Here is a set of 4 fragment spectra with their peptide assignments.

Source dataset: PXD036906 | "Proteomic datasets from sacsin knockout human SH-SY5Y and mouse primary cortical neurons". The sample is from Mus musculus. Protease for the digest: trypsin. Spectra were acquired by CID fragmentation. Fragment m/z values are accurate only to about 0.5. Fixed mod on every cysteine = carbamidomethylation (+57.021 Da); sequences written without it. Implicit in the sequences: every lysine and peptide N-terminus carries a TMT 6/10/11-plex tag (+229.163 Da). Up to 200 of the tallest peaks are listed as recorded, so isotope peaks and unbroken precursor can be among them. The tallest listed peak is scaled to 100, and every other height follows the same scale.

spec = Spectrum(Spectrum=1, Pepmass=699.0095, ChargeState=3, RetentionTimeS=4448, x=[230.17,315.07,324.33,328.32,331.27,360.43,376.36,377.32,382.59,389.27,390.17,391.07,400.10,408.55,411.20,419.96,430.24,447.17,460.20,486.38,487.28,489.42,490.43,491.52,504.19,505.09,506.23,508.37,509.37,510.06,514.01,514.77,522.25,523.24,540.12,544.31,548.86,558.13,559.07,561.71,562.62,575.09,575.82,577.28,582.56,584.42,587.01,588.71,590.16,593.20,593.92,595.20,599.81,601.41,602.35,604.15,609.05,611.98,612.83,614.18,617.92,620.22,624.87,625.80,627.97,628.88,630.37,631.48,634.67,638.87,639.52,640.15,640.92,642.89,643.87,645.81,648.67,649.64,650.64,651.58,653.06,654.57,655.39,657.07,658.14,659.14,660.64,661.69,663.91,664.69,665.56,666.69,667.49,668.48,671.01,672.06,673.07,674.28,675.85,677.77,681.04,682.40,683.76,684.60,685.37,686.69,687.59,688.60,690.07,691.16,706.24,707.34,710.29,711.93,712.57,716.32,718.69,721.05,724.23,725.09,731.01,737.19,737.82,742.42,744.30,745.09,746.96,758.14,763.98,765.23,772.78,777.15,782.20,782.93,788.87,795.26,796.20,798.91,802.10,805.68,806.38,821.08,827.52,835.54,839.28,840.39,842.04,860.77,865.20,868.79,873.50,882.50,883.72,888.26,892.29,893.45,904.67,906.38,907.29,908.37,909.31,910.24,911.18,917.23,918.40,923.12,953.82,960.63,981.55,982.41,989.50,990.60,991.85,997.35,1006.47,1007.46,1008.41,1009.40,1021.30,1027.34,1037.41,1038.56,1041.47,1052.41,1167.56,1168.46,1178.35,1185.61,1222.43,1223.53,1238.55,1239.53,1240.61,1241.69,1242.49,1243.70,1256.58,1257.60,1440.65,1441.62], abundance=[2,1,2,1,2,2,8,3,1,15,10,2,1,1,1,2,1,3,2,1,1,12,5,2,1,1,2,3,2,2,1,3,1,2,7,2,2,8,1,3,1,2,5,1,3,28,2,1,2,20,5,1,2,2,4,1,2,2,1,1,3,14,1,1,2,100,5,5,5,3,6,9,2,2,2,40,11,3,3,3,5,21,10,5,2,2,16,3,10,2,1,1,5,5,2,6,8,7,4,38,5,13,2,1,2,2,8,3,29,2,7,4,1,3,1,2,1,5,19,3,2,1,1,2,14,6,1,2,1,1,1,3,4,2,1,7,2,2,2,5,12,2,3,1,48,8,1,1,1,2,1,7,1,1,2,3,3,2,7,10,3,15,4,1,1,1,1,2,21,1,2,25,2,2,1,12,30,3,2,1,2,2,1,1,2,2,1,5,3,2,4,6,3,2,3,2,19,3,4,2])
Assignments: 558.13 y5 | 839.28 y8 | 910.24 y9 | 1239.53 y13 | 1185.61 b11 | 593.20 b11²⁺ | 1256.58 b12 | 628.88 b12²⁺ | 677.77 b13²⁺ | 1440.65 b14 | 990.60 b19²⁺ | 584.42 b11-H2O²⁺ | 724.23 y7-H2O or b6-H2O | 981.55 y10 or b19-H2O²⁺ | 559.07 y5+i | 840.39 y8+i | 911.18 y9+i | 1240.61 y13+i | 1257.60 b12+i | 1441.62 b14+i
Top hit: LGGSPTNGNSAAPSPPESEP
Posterior probability: 90%
Not ruled out: none in contention
Protein match: Diphosphoinositol polyphosphate phosphohydrolase 3-alpha (Nudt10, P0C027); Protein's organism: Mus musculus

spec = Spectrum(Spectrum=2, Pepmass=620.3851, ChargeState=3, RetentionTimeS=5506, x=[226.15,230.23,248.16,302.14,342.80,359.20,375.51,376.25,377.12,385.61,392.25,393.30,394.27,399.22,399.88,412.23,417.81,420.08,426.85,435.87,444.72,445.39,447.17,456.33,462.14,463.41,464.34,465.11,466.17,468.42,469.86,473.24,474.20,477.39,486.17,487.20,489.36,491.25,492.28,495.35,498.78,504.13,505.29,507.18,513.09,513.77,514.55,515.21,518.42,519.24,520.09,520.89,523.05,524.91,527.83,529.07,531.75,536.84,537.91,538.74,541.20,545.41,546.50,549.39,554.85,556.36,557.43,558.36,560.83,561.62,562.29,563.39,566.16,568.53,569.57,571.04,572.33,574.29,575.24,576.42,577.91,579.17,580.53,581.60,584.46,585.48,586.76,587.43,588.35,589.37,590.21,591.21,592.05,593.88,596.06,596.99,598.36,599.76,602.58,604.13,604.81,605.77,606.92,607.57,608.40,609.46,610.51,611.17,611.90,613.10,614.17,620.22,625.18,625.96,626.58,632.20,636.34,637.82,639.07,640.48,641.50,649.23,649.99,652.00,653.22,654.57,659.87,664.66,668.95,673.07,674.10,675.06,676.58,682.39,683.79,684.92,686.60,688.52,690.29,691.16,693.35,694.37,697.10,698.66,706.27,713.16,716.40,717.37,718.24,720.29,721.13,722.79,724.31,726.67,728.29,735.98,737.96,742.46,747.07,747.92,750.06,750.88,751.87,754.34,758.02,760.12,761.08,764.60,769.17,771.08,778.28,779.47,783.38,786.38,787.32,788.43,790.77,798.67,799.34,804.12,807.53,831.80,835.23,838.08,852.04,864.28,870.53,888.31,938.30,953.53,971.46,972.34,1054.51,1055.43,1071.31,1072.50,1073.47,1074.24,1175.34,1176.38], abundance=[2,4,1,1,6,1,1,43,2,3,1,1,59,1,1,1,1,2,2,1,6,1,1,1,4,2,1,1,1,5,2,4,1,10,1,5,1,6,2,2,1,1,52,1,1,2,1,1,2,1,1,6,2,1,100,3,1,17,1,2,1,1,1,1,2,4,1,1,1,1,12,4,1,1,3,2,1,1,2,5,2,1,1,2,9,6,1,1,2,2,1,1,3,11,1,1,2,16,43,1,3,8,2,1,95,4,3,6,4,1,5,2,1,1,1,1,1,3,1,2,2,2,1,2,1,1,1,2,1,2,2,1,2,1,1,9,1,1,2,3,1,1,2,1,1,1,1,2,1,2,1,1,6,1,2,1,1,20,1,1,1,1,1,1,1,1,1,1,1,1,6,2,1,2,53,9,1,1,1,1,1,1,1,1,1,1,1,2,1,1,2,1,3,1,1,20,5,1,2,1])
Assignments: 376.25 y1 | 562.29 y2 | 787.32 y4 | 394.27 y4²⁺ | 888.31 y5 | 538.74 y7²⁺ | 1072.50 b8 | 536.84 b8²⁺ | 742.46 b11²⁺ | 477.39 b7-H2O²⁺ | 1054.51 b8-H2O | 527.83 b8-H2O²⁺ | 377.12 y1+i | 563.39 y2+i | 788.43 y4+i | 1055.43 b8-H2O+i | 1073.47 b8+i
Top hit: LLLITSTTPQWK
Posterior probability: 99%
Not ruled out: none in contention
Protein match: Kelch repeat and BTB (POZ) domain containing 7 (Kbtbd7, G5E8C2); Protein's organism: Mus musculus

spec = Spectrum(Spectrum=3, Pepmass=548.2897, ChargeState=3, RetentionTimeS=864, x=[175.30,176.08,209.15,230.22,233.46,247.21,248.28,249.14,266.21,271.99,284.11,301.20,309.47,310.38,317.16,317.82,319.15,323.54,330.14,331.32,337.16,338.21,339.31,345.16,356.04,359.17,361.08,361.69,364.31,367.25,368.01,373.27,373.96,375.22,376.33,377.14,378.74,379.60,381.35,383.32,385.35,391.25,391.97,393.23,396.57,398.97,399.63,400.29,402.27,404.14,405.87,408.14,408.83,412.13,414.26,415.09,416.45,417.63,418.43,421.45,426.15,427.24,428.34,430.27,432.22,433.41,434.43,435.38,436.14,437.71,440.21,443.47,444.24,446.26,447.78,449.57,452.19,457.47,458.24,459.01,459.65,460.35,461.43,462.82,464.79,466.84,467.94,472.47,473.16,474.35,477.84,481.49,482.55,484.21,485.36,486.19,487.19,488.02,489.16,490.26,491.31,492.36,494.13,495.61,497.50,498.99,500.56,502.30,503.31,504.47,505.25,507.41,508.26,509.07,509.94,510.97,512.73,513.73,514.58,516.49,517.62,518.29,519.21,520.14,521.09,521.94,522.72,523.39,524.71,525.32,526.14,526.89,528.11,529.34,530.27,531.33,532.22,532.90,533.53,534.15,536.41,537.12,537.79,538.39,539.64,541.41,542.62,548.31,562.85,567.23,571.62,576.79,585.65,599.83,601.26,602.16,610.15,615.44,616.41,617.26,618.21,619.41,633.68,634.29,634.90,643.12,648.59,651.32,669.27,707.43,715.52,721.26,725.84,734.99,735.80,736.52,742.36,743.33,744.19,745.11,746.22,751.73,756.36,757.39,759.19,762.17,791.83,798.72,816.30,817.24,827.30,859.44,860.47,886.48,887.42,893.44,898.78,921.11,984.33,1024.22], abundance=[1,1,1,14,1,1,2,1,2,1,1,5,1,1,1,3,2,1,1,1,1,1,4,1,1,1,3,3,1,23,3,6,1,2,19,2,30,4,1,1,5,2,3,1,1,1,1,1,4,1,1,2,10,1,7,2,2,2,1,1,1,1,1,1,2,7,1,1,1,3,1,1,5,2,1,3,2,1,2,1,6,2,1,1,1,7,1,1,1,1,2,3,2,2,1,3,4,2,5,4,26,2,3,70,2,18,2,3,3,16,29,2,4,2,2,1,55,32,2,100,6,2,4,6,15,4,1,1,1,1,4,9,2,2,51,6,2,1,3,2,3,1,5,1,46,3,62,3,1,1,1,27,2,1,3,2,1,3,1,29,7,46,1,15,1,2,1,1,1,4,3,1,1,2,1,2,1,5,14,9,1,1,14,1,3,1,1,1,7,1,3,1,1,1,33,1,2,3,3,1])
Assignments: 376.33 y1 | 491.31 y2 | 619.41 y3 | 756.36 y4 | 378.74 y4²⁺ | 414.26 y5²⁺ | 502.30 b3 | 617.26 b4 | 816.30 b6 | 408.83 b6²⁺ | 887.42 b7 | 512.73 b8²⁺ | 576.79 b9²⁺ | 634.29 b10²⁺ | 484.21 b3-H2O | 505.25 y7-NH3²⁺ or y7-H2O²⁺ | 542.62 precursor-H2O³⁺ | 377.14 y1+i | 492.36 y2+i | 618.21 b4+i | 757.39 y4+i | 817.24 b6+i
Top hit: SQGDQAAHQDK
Posterior probability: 99%
Not ruled out: none in contention
Protein match: NHS-like protein 1 (Nhsl1, Q8CAF4); Protein's organism: Mus musculus

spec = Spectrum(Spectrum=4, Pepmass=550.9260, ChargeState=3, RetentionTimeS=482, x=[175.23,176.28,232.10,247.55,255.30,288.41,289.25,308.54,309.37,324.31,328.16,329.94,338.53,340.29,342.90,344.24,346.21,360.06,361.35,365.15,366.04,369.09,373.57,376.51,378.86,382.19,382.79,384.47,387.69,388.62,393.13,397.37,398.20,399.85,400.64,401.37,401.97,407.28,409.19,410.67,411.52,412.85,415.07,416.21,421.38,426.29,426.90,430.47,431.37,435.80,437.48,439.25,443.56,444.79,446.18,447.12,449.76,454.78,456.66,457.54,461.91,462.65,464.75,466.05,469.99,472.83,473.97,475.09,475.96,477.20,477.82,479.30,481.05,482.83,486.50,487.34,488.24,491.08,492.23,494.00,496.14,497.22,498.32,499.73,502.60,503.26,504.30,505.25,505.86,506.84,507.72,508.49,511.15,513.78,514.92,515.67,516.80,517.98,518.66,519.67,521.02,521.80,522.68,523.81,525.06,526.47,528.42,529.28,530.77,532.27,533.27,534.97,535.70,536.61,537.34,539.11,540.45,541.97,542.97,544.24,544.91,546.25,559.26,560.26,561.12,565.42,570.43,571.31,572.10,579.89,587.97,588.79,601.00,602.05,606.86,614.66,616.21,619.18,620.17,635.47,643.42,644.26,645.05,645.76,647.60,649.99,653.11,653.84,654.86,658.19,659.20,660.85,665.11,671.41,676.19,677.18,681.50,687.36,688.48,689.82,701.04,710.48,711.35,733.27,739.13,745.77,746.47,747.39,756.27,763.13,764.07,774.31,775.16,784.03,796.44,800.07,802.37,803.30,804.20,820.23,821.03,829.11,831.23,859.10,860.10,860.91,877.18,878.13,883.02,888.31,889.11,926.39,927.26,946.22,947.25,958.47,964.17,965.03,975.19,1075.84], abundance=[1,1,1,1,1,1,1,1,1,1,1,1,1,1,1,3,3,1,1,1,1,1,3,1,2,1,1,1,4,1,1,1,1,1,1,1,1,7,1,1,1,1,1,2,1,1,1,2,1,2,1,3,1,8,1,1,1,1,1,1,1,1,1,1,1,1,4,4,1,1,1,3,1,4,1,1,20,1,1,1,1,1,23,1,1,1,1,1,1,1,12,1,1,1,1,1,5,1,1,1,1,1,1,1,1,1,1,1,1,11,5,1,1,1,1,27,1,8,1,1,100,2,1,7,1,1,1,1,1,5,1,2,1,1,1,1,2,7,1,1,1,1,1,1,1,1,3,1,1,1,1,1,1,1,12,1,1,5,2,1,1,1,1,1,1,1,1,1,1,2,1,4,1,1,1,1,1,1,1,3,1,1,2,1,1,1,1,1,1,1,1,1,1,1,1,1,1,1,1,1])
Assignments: 346.21 y3 | 475.09 y4 | 532.27 y5 | 619.18 y6 | 676.19 y7 | 763.13 y8 | 820.23 y9 | 439.25 y10²⁺ | 482.83 y11²⁺ | 344.24 b1 | 687.36 b6 | 774.31 b7 | 416.21 b8²⁺ | 444.79 b9²⁺ | 516.80 b11²⁺ | 560.26 b12²⁺ | 407.28 b8-H2O²⁺ | 435.80 b9-H2O²⁺ | 479.30 b10-H2O²⁺ | 507.72 b11-H2O²⁺ | 579.89 b13-H2O²⁺ | 488.24 b3 or b10²⁺ | 544.91 precursor-H2O³⁺ | 475.96 y4+i | 533.27 y5+i | 620.17 y6+i | 677.18 y7+i | 688.48 b6+i | 764.07 y8+i | 775.16 b7+i | 821.03 y9+i
Top hit: NSGAGASGGSGSGENGR
Posterior probability: 99%
Not ruled out: none in contention
Protein match: Glutamate receptor 1 (Gria1, P23818); Protein's organism: Mus musculus